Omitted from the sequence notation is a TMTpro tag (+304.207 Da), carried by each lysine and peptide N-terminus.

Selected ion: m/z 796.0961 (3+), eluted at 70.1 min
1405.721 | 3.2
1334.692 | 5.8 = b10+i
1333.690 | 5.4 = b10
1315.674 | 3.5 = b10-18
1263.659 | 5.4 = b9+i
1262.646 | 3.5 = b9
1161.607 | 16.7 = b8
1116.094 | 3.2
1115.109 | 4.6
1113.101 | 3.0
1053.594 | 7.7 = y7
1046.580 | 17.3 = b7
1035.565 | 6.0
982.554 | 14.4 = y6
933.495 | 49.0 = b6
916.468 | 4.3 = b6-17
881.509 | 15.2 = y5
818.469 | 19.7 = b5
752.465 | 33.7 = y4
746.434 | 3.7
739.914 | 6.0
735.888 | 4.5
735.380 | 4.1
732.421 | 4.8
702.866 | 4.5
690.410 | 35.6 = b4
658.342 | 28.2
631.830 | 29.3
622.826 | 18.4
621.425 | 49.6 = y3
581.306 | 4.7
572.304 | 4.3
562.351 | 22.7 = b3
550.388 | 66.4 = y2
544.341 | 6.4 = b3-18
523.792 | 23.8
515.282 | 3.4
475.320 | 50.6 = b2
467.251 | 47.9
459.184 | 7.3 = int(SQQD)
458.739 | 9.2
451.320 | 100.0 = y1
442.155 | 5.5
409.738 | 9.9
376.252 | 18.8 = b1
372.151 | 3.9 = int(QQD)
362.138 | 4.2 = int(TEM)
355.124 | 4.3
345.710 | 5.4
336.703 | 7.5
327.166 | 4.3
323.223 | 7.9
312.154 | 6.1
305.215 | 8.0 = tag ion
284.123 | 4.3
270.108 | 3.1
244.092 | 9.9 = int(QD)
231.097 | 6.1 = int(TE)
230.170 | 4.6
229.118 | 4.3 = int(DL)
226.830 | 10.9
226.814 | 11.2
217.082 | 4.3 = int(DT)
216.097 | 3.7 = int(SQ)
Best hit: AVSQQDLDTAATEMAVK (confidence 99%)
Mods: only the fixed ones; Chemical formula: C89[13C]14H174N22[15N]4O35S; Monoisotopic mass: 2385.2707 Da; Precursor mass error: -1.8 ppm; Cleavages seen: 16 of 16; Measured neutral mass: 2385.266 Da; Order not shown by the fragments: none

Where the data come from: The proteins were cleaved with trypsin. Recorded on Orbitrap Fusion Lumos.